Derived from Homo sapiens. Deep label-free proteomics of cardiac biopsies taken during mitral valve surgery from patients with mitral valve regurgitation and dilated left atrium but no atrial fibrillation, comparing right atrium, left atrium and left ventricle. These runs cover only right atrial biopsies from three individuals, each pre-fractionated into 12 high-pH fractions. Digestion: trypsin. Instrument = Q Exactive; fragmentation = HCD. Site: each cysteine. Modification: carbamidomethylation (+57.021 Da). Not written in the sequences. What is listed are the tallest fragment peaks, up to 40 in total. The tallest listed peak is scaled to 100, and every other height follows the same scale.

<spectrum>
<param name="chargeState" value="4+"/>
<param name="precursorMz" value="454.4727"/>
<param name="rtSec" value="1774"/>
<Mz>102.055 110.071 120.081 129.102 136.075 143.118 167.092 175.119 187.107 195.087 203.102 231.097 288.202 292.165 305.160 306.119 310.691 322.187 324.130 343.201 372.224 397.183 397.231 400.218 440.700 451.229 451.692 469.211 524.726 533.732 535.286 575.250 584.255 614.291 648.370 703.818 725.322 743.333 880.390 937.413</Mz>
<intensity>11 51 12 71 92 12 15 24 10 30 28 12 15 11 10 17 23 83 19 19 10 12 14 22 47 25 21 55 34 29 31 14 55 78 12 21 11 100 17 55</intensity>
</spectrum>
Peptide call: YKVSGLTEGHEYEFR 0.98
Modified residues: none
Formula: C82H119N21O26
Error: -1.0 ppm
Matched intensity: 83%
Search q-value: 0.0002
Protein: Titin (TTN, Q8WZ42)
Residues: 22641-22655
Precursor neutral mass: 1813.862 Da
Identified fragments:
m/z 102.06: imm(E)
m/z 110.07: imm(H)
m/z 120.08: imm(F)
m/z 136.08: imm(Y)
m/z 167.09: int(GH-CO)
m/z 175.12: y1
m/z 187.11: int(VS)
m/z 195.09: int(GH)
m/z 203.10: int(TE-CO)
m/z 231.10: int(TE)
m/z 292.17: b2
m/z 305.16: y2-NH3
m/z 306.12: int(EGH-H2O)
m/z 322.19: y2
m/z 324.13: int(EGH)
m/z 372.22: int(KVSG)
m/z 440.70: y6++
m/z 451.23: y3
m/z 469.21: y7++
m/z 524.73: y8-H2O++
m/z 533.73: y8++
m/z 535.29: b5
m/z 575.25: y9-H2O++
m/z 584.26: y9++
m/z 614.29: y4
m/z 648.37: b6
m/z 703.82: y12-H2O++
m/z 725.32: y5-H2O
m/z 743.33: y5
m/z 880.39: y6
m/z 937.41: y7